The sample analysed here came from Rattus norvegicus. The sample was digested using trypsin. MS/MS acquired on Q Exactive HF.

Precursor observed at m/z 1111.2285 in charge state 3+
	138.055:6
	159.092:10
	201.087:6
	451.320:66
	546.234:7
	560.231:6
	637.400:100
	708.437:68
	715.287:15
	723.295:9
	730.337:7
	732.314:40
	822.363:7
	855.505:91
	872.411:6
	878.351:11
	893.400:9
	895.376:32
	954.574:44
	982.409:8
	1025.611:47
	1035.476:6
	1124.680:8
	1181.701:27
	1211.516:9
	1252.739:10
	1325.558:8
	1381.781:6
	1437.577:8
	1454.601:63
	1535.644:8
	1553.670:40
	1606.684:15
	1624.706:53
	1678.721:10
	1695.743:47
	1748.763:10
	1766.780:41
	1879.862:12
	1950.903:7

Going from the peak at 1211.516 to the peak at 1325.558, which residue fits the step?
With a residue mass of 114.043, asparagine (N) matches the gap of 114.042.

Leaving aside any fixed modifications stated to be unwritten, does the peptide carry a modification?
Yes. Modification entry: carbamidomethylation on C4 and a TMTpro tag on K28.

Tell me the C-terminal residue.
Lysine, written K.

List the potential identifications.
WSAC[Carbamidomethyl]NIYSTQNEVAAALAEAGVAVFAWK[TMTpro] (confidence 99%)

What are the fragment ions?
159.09 Imm-W, 201.09 int AE, 451.32 y1, 637.40 y2, 708.44 y3, 715.29 b6-NH3, 732.31 b6, 855.51 y4, 878.35 b7-NH3, 895.38 b7, 954.57 y5, 982.41 b8, 1025.61 y6, 1124.68 y7, 1181.70 y8, 1211.52 b10, 1252.74 y9, 1325.56 b11, 1381.78 y10, 1437.58 b12-NH3, 1454.60 b12, 1553.67 b13, 1606.68 b14-H2O, 1624.71 b14, 1678.72 b15-NH3, 1695.74 b15, 1748.76 b16-H2O, 1766.78 b16, 1879.86 b17, 1950.90 b18

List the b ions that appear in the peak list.
b6, b7, b8, b10, b11, b12, b13, b14, b15, b16, b17 and b18.

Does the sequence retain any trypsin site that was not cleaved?
No, none.